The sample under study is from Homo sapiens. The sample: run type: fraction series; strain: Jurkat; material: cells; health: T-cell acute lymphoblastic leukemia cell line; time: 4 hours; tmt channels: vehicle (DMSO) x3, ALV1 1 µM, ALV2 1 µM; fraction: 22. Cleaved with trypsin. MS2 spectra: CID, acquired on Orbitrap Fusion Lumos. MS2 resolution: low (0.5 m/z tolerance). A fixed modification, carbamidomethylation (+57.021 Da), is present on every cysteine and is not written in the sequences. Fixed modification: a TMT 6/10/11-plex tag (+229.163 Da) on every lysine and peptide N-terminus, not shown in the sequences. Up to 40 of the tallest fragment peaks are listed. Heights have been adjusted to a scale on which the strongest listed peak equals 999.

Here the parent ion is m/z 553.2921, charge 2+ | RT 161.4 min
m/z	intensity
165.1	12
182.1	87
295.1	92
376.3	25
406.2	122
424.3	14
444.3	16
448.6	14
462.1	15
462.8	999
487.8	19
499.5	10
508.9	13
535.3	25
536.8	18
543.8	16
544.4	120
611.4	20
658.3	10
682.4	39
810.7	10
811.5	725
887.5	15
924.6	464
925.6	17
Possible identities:
1. AFYAELY (0.99)
Formula: C52[13C]4H77N8[15N]O14
Error: +0.2 ppm
Intensity explained: 58%
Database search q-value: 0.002
Protein match: Proteasome activator complex subunit 2 (PSME2, Q9UL46)
Protein's organism: Homo sapiens
Order not shown by the fragments: A1-A4
Peaks accounted for:
182.1  y1
295.1  y2
424.3  y3
682.4  b4
811.5  b5
924.6  b6
406.2  y3-H2O
544.4  precursor-H2O^2
925.6  b6 iso1